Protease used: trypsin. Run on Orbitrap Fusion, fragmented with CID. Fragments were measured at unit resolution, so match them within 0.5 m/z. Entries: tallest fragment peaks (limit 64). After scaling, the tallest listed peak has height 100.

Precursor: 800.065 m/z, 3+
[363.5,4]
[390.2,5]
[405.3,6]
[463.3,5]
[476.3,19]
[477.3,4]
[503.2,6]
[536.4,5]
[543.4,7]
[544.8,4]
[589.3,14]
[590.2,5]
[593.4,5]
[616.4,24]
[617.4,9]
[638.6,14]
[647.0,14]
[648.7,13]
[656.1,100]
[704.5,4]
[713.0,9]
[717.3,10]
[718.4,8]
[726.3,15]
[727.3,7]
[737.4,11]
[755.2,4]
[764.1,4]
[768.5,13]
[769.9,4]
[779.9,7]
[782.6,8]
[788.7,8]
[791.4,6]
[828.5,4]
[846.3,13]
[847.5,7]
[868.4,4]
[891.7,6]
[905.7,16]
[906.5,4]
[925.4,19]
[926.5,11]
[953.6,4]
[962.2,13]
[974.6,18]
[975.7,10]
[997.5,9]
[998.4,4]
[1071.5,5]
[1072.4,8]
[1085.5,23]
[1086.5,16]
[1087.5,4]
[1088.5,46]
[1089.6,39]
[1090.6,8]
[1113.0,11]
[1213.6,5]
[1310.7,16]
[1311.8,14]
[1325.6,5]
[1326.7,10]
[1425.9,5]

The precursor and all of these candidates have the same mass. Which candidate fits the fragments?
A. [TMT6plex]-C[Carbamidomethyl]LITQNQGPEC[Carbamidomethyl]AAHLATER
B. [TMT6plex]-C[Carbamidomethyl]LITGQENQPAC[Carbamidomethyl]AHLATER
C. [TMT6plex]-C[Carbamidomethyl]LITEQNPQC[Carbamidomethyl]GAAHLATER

[TMT6plex]-C[Carbamidomethyl]LITEQNPQC[Carbamidomethyl]GAAHLATER, option C.

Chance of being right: 0.99
Identified fragments: 656.1 y12²⁺; 1088.5 b7; 1089.6 b7+i; 616.4 b3; 1085.5 y10; 925.4 y9; 476.3 y4; 974.6 b6; 1310.7 y12; 905.7 b14²⁺; 1086.5 y10+i; 726.3 y6; 647.0 y12-H2O²⁺; 589.3 y5; 1311.8 y12+i; 962.2 b15²⁺; 846.3 b5; 926.5 y9+i; 737.4 b10²⁺; 1113.0 b18²⁺; 717.3 b4; 975.7 b6+i; 713.0 y13²⁺; 617.4 b3+i; 997.5 b16²⁺; 543.4 y10²⁺; 847.5 b5+i; 727.3 y6+i; 503.2 b2; 390.2 b1; 590.2 y5+i; 463.3 y9²⁺; 1071.5 b7-NH3; 1213.6 y11; 477.3 y4+i; 868.4 y8